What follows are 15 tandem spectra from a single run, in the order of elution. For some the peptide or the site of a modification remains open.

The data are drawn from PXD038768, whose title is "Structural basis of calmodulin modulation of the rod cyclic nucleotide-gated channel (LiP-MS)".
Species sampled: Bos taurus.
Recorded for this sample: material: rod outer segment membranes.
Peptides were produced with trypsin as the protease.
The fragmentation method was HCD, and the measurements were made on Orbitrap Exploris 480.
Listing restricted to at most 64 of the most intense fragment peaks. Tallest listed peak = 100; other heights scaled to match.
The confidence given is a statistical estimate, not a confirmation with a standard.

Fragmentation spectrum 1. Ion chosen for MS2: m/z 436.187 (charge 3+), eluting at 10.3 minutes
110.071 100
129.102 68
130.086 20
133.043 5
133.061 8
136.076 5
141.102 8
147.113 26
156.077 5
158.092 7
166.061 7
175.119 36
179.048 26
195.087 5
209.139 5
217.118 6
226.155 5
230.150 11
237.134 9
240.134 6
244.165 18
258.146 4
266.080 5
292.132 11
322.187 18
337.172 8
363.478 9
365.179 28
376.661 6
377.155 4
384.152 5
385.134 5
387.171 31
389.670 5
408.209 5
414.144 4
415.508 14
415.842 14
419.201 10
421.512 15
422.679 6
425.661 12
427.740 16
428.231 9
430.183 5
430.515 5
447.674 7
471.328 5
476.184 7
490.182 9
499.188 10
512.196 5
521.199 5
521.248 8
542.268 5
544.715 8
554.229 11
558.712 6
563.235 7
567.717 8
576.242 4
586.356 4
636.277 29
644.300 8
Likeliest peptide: HGGYKPTDEHK, carrying a calcium ion in place of two protons (+37.947 Da) at an undetermined site
Reliability: unlikely
Peak labels: 110.07 = immonium H; 129.10 = y1-H2O; 130.09 = y1-NH3; 136.08 = immonium Y; 147.11 = y1; 195.09 = b2; 430.18 = prec-H2O+++; 430.52 = prec-NH3+++; 447.67 = b8++; 512.20 = b9++; 576.24 = y10-H2O++

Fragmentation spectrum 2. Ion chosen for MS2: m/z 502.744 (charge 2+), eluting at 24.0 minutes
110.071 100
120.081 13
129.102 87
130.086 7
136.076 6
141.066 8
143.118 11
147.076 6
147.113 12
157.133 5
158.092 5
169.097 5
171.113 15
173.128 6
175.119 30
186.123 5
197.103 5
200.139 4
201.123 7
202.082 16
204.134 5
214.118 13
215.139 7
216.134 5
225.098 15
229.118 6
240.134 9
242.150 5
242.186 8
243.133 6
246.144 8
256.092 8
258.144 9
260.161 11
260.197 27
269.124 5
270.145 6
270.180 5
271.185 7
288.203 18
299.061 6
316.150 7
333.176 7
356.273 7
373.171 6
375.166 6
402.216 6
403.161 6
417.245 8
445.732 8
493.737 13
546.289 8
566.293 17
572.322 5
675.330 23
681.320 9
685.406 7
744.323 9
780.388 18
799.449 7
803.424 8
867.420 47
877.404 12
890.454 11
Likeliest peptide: HSVDYVER
Reliability: confident
Peak labels: 110.07 = immonium H; 136.08 = immonium Y; 158.09 = y1-NH3; 175.12 = y1; 197.10 = a2; 225.10 = b2; 493.74 = prec-H2O++; 566.29 = y4; 681.32 = y5; 780.39 = y6; 867.42 = y7

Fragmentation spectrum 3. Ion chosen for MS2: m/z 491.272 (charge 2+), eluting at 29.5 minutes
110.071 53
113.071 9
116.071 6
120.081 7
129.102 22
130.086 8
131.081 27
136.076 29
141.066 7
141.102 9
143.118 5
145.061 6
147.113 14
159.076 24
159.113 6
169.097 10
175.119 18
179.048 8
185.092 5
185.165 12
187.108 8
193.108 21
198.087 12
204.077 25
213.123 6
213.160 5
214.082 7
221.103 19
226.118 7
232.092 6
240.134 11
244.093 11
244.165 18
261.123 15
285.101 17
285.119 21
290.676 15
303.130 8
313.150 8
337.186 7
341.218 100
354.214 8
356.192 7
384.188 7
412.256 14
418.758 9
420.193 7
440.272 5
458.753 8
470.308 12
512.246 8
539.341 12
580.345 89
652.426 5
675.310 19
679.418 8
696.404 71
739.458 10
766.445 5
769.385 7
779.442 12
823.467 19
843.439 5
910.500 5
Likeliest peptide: ASGSVPAAPPK
Reliability: confident
Peak labels: 129.10 = y1-H2O; 130.09 = y1-NH3; 131.08 = a2; 141.07 = b2-H2O; 141.10 = int(PA-CO); 145.06 = int(SG); 147.11 = y1; 159.08 = b2; 159.11 = int(SV-CO); 169.10 = int(PA); 187.11 = int(SV); 198.09 = b3-H2O; 214.08 = int(SGS-H2O); 232.09 = int(SGS); 240.13 = int(PAA); 244.17 = y2; 285.12 = b4-H2O; 290.68 = y6++; 303.13 = b4; 337.19 = int(PAAP); 341.22 = y3; 384.19 = b5-H2O; 412.26 = y4; 580.35 = y6; 679.42 = y7; 766.45 = y8; 823.47 = y9; 910.50 = y10

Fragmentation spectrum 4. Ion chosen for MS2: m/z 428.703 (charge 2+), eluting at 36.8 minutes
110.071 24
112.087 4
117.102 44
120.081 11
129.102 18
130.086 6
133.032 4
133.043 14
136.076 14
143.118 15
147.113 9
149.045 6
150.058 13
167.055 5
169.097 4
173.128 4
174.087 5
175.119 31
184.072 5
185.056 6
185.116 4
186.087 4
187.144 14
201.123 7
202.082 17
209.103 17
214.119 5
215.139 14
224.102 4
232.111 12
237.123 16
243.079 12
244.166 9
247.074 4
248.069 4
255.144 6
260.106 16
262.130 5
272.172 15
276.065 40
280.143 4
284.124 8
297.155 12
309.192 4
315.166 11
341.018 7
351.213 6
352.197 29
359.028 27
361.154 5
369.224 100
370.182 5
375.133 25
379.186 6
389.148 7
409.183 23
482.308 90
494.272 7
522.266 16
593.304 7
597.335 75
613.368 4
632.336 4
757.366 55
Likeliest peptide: HAAEIANM
Reliability: likely
Peak labels: 110.07 = immonium H; 150.06 = y1; 209.10 = b2; 247.07 = y2-NH3; 262.13 = b3-H2O; 280.14 = b3; 297.16 = b6++; 409.18 = b4; 494.27 = a5; 522.27 = b5; 593.30 = b6

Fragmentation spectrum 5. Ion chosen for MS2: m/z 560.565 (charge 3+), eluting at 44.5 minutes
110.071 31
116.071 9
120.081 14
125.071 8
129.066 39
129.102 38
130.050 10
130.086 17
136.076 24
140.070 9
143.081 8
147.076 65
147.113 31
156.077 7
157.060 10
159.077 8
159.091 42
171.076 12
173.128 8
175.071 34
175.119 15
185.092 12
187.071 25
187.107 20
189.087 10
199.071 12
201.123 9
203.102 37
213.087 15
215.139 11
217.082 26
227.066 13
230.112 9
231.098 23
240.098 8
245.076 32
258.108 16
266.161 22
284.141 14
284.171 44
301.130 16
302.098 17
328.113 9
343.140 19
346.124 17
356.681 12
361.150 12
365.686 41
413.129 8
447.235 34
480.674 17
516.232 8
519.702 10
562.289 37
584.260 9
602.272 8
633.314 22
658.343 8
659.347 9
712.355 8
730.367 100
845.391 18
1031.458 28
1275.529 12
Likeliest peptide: SSTEDEGEDPWYHK
Reliability: confident
Peak labels: 110.07 = immonium H; 129.10 = y1-H2O; 130.09 = y1-NH3; 136.08 = immonium Y; 147.08 = a2; 147.11 = y1; 157.06 = b2-H2O; 159.08 = int(EG-CO); 159.09 = immonium W; 171.08 = int(ST-H2O); 175.07 = b2; 185.09 = int(DP-CO); 187.07 = int(EG); 189.09 = int(ST); 203.10 = int(TE-CO); 213.09 = int(DP); 217.08 = int(ED-CO); 227.07 = int(ED-H2O); 231.10 = int(TE); 245.08 = int(ED); 258.11 = b3-H2O; 266.16 = y2-H2O; 284.14 = int(PW); 284.17 = y2; 301.13 = int(YH); 302.10 = int(DEG); 328.11 = int(TED-H2O); 346.12 = int(TED); 365.69 = y5++; 447.24 = y3; 516.23 = y8++; 584.26 = int(PWYH); 633.31 = y4; 730.37 = y5; 845.39 = y6; 1031.46 = y8; 1275.53 = y10

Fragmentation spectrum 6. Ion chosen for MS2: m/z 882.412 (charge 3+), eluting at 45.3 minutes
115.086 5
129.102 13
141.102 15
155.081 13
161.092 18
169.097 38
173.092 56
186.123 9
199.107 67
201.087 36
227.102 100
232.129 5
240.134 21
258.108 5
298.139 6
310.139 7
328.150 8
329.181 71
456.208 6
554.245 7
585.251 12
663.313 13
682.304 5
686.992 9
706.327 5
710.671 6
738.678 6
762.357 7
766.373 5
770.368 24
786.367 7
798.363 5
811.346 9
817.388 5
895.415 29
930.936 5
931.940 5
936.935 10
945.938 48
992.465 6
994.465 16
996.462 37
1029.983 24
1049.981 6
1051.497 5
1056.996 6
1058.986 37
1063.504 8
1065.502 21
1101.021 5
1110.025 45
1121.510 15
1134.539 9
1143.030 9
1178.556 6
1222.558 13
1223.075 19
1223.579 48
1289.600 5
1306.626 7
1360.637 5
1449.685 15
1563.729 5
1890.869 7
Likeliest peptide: AEPEPTEGAEGKPEPPKDAEQEPAAA
Reliability: probable
Peak labels: 161.09 = y2; 173.09 = a2; 201.09 = b2; 232.13 = y3; 240.13 = int(PAA); 258.11 = int(EGA); 298.14 = b3; 310.14 = int(EPT-H2O); 328.15 = int(EPT); 329.18 = y4; 456.21 = int(PTEGA); 554.25 = int(PEPTE); 585.25 = int(PTEGAE); 786.37 = y8; 811.35 = b8; 1101.02 = y22-H2O++; 1110.03 = y22++; 1223.08 = y24++; 1223.58 = y12; 1449.69 = y14

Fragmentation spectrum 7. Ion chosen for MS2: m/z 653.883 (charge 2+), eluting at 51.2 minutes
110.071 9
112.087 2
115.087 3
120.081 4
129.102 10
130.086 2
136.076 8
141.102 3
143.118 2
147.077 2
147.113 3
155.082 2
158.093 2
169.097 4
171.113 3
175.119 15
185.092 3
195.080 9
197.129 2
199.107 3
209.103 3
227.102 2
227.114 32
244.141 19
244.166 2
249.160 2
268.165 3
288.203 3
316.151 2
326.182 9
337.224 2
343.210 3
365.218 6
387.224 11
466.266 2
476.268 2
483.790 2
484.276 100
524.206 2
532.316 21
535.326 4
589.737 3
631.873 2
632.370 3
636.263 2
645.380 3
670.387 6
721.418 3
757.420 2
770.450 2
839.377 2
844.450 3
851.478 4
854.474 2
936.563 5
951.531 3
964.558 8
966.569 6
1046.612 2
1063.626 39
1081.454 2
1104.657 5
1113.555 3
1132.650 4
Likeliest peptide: SRPPVNTVLPAR
Reliability: confident
Peak labels: 112.09 = immonium R-NH3; 158.09 = y1-NH3; 175.12 = y1; 227.11 = b2-NH3; 244.14 = b2; 326.18 = b6++; 343.21 = y3; 483.79 = y9++; 532.32 = y10++; 770.45 = y7; 851.48 = b8; 936.56 = a9; 964.56 = b9; 966.57 = y9; 1063.63 = y10; 1104.66 = a11; 1132.65 = b11

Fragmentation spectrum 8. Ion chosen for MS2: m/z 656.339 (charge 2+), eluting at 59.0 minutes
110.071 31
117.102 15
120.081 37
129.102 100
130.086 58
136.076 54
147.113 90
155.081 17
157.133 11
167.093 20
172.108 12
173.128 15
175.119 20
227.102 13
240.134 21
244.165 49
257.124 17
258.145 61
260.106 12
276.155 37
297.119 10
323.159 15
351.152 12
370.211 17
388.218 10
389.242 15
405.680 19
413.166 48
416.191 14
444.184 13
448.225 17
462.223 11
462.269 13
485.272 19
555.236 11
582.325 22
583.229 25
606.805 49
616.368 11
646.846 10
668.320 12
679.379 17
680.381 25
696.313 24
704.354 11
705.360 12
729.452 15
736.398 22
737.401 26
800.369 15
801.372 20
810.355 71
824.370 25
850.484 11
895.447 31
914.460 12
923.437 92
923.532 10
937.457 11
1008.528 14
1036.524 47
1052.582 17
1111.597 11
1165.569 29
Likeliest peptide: VC(cam)EH(cam)LNLLEK
Reliability: likely
Peak labels: 110.07 = immonium H; 129.10 = y1-H2O; 130.09 = y1-NH3; 147.11 = y1; 258.15 = y2-H2O; 260.11 = b2; 276.16 = y2; 389.24 = y3; 405.68 = b6++; 462.22 = b7++; 462.27 = y7++; 555.24 = a4; 583.23 = b4; 606.81 = y9++; 616.37 = y5; 668.32 = a5; 696.31 = b5; 729.45 = y6; 810.36 = b6; 895.45 = a7; 923.44 = b7; 923.53 = y7; 1008.53 = a8; 1036.52 = b8; 1052.58 = y8; 1165.57 = b9

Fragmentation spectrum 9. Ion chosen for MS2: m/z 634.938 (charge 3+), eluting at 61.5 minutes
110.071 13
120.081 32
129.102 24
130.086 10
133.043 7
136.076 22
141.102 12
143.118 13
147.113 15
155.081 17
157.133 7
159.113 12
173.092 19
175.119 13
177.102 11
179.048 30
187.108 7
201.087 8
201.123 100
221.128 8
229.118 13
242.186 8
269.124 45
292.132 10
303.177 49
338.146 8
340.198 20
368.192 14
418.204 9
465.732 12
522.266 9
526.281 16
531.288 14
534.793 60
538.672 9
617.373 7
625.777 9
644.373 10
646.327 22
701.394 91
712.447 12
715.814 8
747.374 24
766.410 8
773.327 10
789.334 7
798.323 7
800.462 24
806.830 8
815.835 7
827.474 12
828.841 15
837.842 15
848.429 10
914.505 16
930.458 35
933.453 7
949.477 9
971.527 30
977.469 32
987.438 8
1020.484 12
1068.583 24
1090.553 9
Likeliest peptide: DIEDYDTADDALRPQK with a calcium ion in place of two protons (+37.947 Da) (unlocalised)
Reliability: possible
Peak labels: 129.10 = y1-H2O; 130.09 = y1-NH3; 136.08 = immonium Y; 147.11 = y1; 201.12 = a2; 229.12 = b2; 712.45 = y6; 715.81 = y12++; 773.33 = y13++; 827.47 = y7; 828.84 = y14-H2O++; 837.84 = y14++

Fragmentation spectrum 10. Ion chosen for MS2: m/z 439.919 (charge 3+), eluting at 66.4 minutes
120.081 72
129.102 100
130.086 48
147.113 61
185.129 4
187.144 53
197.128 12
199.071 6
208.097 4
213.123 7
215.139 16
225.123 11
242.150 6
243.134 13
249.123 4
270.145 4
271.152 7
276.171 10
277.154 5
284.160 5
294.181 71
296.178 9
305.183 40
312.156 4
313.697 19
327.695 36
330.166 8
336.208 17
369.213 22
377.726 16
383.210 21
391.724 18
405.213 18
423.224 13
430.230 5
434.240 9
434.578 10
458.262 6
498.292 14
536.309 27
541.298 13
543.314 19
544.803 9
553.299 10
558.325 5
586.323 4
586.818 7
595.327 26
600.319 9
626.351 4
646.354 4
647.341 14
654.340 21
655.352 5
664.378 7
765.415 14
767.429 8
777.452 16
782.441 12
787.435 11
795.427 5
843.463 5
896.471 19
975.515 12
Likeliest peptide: (cam)-APLDIPVPDPVK
Reliability: unlikely
Peak labels: 129.10 = y1-H2O; 130.09 = y1-NH3; 147.11 = y1; 327.70 = y6++; 434.24 = prec-NH3+++; 434.58 = prec-NH3+++ isotope; 458.26 = y4; 646.35 = b6-H2O; 975.52 = b9

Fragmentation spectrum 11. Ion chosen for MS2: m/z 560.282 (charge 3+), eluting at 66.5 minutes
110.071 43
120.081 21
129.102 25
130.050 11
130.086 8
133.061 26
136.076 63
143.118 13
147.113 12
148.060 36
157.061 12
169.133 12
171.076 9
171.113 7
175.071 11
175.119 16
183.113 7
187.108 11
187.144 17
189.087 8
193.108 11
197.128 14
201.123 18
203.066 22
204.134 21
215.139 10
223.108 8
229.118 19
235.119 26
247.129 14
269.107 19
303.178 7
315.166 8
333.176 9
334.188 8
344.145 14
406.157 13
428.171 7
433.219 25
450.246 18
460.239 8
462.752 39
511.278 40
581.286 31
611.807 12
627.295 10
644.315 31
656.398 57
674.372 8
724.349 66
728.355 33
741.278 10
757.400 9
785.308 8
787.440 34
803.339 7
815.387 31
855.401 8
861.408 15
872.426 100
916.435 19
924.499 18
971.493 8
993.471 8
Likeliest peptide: LDDITFLHPHGGNSR
Reliability: confident
Peak labels: 110.07 = immonium H; 120.08 = immonium F; 175.12 = y1; 201.12 = a2; 229.12 = b2; 344.15 = b3; 433.22 = y4; 611.81 = y11++; 627.30 = y6; 724.35 = y7; 861.41 = y8

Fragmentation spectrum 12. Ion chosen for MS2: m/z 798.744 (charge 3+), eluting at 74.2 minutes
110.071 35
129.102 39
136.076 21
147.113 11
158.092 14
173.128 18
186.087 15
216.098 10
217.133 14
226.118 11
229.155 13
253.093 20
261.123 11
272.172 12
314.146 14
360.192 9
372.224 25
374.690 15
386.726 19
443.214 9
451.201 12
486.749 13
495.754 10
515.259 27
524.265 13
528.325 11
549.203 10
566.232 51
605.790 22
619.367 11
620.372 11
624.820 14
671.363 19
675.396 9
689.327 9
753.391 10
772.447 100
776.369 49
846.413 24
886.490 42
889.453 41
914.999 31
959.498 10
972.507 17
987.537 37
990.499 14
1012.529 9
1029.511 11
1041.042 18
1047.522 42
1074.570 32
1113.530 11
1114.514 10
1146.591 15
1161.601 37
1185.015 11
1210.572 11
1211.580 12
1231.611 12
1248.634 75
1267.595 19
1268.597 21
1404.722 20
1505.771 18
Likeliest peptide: NAQHDPLLTGVSSSTNPFRPQK
Reliability: confident
Peak labels: 110.07 = immonium H; 129.10 = y1-H2O; 147.11 = y1; 158.09 = a2; 186.09 = b2; 216.10 = int(TN); 226.12 = int(PQ); 253.09 = int(HD); 314.15 = b3; 372.22 = y3; 386.73 = y6++; 451.20 = b4; 486.75 = b9-H2O++; 495.75 = b9++; 515.26 = b10-H2O++; 524.27 = b10++; 528.33 = y4; 549.20 = b5-NH3; 566.23 = b5; 624.82 = y11++; 675.40 = y5; 753.39 = y14++; 772.45 = y6; 776.37 = b7; 886.49 = y7; 889.45 = b8; 915.00 = y17++; 972.51 = y18++; 987.54 = y8; 990.50 = b9; 1029.51 = b10-H2O; 1041.04 = y19++; 1047.52 = b10; 1074.57 = y9; 1146.59 = b11; 1161.60 = y10; 1231.61 = y11-NH3; 1248.63 = y11; 1404.72 = y13; 1505.77 = y14

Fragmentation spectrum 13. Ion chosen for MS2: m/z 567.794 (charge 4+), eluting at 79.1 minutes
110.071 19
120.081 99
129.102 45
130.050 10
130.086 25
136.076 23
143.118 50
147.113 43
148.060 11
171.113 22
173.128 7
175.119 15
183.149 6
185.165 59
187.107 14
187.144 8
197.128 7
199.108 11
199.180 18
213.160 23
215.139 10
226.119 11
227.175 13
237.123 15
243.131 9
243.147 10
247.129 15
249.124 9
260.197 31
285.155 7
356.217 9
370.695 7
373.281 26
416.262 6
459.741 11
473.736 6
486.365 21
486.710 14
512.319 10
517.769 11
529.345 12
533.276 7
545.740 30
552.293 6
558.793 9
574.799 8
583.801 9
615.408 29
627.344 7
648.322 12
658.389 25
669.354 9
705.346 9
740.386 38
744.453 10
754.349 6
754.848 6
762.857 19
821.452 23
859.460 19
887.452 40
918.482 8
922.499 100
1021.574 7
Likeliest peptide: AVNKVDGPHFTENDEEILLK
Reliability: confident
Peak labels: 110.07 = immonium H; 120.08 = immonium F; 129.10 = y1-H2O; 130.09 = y1-NH3; 143.12 = a2; 147.11 = y1; 171.11 = b2; 187.14 = y3++; 199.18 = int(IL-CO); 227.18 = int(IL); 243.15 = int(NK); 249.12 = int(FT); 260.20 = y2; 285.16 = b3; 356.22 = int(EIL); 373.28 = y3; 459.74 = b9++; 486.37 = y4; 512.32 = b5; 533.28 = b10++; 574.80 = b11-H2O++; 583.80 = b11++; 615.41 = y5; 627.34 = b6; 648.32 = b12++; 705.35 = b13++; 744.45 = y6; 754.35 = b14-NH3++; 754.85 = b14-NH3++ isotope; 762.86 = b14++; 918.48 = b9

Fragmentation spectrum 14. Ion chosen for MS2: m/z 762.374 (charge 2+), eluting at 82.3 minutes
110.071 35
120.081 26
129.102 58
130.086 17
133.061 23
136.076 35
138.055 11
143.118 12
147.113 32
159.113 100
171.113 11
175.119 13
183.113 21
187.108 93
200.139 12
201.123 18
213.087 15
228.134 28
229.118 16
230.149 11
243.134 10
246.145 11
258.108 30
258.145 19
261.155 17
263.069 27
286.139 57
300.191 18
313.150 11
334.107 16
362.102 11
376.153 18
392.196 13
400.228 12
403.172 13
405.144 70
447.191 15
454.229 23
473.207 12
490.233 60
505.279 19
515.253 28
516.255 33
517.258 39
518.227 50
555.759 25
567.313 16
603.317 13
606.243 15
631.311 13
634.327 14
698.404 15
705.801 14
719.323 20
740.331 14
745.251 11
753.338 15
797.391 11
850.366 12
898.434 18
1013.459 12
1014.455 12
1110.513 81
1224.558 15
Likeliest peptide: SVLNPDTYELMNK
Reliability: confident
Peak labels: 129.10 = y1-H2O; 130.09 = y1-NH3; 136.08 = immonium Y; 147.11 = y1; 159.11 = a2; 187.11 = b2; 261.16 = y2; 300.19 = b3; 392.20 = y3; 505.28 = y4; 555.76 = y9++; 606.24 = int(PDTYE); 634.33 = y5; 719.32 = int(PDTYEL); 797.39 = y6; 898.43 = y7; 1013.46 = y8; 1014.46 = y8 isotope; 1110.51 = y9; 1224.56 = y10

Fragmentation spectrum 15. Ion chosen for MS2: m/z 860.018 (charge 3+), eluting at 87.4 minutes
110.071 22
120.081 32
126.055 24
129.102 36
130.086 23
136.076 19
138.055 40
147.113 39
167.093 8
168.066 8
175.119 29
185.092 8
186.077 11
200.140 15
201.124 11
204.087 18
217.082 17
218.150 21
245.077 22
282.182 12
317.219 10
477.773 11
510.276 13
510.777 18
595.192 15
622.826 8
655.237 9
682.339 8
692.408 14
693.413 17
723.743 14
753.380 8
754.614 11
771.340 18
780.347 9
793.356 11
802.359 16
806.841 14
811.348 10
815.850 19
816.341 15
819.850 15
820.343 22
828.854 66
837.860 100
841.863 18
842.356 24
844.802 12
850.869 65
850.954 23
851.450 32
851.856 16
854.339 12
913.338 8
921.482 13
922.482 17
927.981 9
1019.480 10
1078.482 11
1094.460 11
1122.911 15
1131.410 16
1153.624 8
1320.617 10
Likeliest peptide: DEFTNTC(cam)PADQEIEHAYSDVAK + a potassium ion in place of a proton (+37.956 Da) (site open)
Reliability: possible
Peak labels: 110.07 = immonium H; 120.08 = immonium F; 129.10 = y1-H2O; 130.09 = y1-NH3; 136.08 = immonium Y; 147.11 = y1; 200.14 = y2-H2O; 201.12 = y2-NH3; 217.08 = a2; 218.15 = y2; 245.08 = b2; 317.22 = y3; 682.34 = y6; 753.38 = y7; 854.34 = prec-NH3+++; 913.34 = b15++; 1019.48 = y9; 1122.91 = b19-NH3++; 1131.41 = b19++